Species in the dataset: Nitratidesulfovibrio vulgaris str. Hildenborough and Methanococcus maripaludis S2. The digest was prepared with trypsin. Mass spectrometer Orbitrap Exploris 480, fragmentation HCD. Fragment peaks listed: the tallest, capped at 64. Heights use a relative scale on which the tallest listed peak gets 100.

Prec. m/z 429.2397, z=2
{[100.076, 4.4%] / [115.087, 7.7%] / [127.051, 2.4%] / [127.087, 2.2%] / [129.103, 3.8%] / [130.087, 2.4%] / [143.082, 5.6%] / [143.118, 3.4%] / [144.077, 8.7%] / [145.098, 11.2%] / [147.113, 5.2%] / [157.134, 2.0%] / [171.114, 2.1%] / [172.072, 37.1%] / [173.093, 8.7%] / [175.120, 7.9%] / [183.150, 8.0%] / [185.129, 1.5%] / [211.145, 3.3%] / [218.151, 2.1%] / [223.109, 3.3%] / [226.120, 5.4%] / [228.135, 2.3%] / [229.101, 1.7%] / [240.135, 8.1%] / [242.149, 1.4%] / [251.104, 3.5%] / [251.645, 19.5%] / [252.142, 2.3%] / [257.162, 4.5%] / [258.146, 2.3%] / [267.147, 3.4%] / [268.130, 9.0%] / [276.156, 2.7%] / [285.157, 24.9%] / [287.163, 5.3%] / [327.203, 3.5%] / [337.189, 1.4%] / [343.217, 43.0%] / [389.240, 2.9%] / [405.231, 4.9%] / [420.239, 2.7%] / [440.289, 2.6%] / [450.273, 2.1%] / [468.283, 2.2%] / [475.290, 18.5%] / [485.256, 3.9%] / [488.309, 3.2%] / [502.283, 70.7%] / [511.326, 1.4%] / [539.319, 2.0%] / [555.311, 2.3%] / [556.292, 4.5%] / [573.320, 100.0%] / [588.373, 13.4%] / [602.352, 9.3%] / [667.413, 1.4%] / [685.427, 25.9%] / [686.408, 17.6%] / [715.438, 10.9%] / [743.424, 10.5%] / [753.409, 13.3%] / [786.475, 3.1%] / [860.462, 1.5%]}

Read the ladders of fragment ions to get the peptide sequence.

Precursor at m/z 429.2397 and 2+, hence neutral mass 856.465 Da.

y ions in order from the C-terminus, measured from water plus a proton (19.018):
y1 175.120: +156.102 = R
y3 405.231: +230.111 = maybe M + V; order not shown
y4 502.283: +97.052 = P
y5 573.320: +71.037 = A
y6 686.408: +113.088 = L/I
y7 743.424: +57.016 = G
From the last y ion to the whole peptide (MH+): 114.05 = N

b series, reading in from the N-terminus, initial value a proton (1.007):
b2 172.072: +171.065 = maybe G + N; order not shown
b3 285.157: +113.085 = L/I

That gives NGLAP(230.111 Da)R; these steps do not settle the rest. Each L may be isoleucine.

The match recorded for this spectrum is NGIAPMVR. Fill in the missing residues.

230.111: MV, 230.109 by calculation
The peptide's calculated mass is 856.459 Da.

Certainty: 0.99
Peak assignments: 143.118 (int GI-28); 144.077 (a2); 157.134 (int IA-28); 171.114 (int GI); 172.072 (b2); 175.120 (y1); 185.129 (int IA); 229.101 (int PM); 242.149 (int GIA); 251.645 (y4^2); 257.162 (a3); 267.147 (b3-18); 268.130 (b3-17); 285.157 (b3); 287.163 (y5^2); 405.231 (y3); 485.256 (y4-17); 502.283 (y4); 556.292 (y5-17); 573.320 (y5); 686.408 (y6); 743.424 (y7)
Likely also present: ATPLGSIAK, charge 2, m/z 429.26; its peaks: 147.113 (y1); 173.093 (b2); 218.151 (y2); 475.290 (y5); 588.373 (y6); 685.427 (y7); 786.475 (y8)